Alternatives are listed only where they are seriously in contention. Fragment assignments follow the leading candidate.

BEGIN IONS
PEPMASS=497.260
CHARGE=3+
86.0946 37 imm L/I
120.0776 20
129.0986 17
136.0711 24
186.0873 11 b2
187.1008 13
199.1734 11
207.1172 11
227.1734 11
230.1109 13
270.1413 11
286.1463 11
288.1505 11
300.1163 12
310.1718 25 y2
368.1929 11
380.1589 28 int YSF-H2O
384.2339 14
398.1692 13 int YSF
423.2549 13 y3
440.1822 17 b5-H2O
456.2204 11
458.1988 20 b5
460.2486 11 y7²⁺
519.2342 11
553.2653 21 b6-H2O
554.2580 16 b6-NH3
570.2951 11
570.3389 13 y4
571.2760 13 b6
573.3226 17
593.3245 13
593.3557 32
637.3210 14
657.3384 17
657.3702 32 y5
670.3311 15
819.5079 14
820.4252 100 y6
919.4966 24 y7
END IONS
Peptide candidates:
1. NANASLVYSFLYK, 99%
Explained intensity: 53% | Bonds covered: 8 of 12 | Protein match: AP-1 complex subunit mu-2 (AP1M2, Q9Y6Q5) | Residues: 74-86 | Residues whose order the peaks leave open: N1-A2, N3-S5, Y12-K13

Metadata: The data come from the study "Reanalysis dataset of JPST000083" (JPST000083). organism=Homo sapiens. Sample details: strain: 414C2 induced pluripotent stem cell line; material: cells. Digestion of the proteins employed trypsin. The measurements were made on TripleTOF 5600.